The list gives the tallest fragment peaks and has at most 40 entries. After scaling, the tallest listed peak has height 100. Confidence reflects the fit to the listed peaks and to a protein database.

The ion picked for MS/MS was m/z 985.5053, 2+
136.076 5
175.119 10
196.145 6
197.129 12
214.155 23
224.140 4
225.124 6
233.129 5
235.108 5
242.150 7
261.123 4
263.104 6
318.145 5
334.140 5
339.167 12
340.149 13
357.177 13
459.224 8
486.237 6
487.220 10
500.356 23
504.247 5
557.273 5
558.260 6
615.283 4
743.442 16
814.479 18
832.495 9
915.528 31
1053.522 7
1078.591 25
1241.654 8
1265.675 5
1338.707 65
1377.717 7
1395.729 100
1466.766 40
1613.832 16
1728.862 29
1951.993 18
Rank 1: QIDFAGPYYTAGADLLVR (almost certain)
Mods: none
Elemental formula: C91H136N22O27
Calculated mass: 1968.9945 Da
Mass error: +0.8 ppm
Protein match: ABC transporter glutamine-binding protein GlnH (glnH3, A0ABY3Z228)
Stretches of unproven order: Q1-I2, G12-D14, L15-V17
Peak labels:
m/z 175.119: y1
m/z 500.356: y4
m/z 743.442: y7
m/z 814.479: y8
m/z 915.528: y9
m/z 1078.591: y10
m/z 1241.654: y11
m/z 1338.707: y12
m/z 1395.729: y13
m/z 1466.766: y14
m/z 1613.832: y15
m/z 1728.862: y16
m/z 242.150: b2
m/z 357.177: b3
m/z 504.247: b4
m/z 1377.717: y13-H2O
m/z 224.140: b2-H2O
m/z 225.124: b2-NH3
m/z 339.167: b3-H2O
m/z 340.149: b3-NH3
m/z 486.237: b4-H2O
m/z 487.220: b4-NH3
m/z 557.273: b5-H2O
m/z 558.260: b5-NH3
m/z 615.283: b6-NH3
m/z 214.155: a2
m/z 233.129: internal-PY-CO
m/z 235.108: internal-DF-CO
m/z 261.123: internal-PY
m/z 263.104: internal-DF
m/z 318.145: internal-GPY
m/z 334.140: internal-DFA
m/z 136.076: immonium Y

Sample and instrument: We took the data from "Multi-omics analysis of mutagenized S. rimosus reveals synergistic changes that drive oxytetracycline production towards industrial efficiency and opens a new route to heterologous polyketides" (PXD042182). The sample was obtained from Streptomyces rimosus subsp. rimosus. Sample details: material: cells. Proteins were proteolysed with trypsin. MS instrument: Q Exactive HF. Fragments with a clear isotope pattern were recalculated as singly charged ions.